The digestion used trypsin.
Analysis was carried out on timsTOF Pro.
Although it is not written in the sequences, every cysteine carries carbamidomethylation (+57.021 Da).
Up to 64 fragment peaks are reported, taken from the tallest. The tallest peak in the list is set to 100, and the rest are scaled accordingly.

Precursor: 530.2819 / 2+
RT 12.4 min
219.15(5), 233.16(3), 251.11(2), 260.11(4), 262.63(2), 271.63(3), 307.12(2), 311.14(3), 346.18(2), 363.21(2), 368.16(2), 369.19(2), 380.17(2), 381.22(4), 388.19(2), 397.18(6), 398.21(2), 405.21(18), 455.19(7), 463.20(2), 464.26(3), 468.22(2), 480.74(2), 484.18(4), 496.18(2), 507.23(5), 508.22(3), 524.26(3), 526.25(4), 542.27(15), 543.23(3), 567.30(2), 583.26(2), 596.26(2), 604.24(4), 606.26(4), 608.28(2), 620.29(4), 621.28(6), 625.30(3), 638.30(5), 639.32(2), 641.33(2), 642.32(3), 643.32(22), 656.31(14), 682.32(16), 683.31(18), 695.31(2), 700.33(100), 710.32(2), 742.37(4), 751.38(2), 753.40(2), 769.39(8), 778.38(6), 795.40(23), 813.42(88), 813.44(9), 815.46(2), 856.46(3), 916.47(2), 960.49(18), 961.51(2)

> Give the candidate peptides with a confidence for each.
VFLGTHTER
Confidence: almost certain
Competing matches: none found

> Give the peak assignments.
a2 at 219.15 | y4-H2O²⁺ at 262.63 | y4²⁺ at 271.63 | y3-NH3 at 388.19 | int(GTHT) at 397.18 | y7-H2O²⁺ at 398.21 | y3 at 405.21 | y8²⁺ at 480.74 | y4-H2O at 524.26 | y4 at 542.27 | y5-H2O at 625.30 | y5 at 643.32 | y6-H2O at 682.32 | y6-NH3 at 683.31 | y6 at 700.33 | y7-H2O at 795.40 | y7 at 813.42 | y8 at 960.49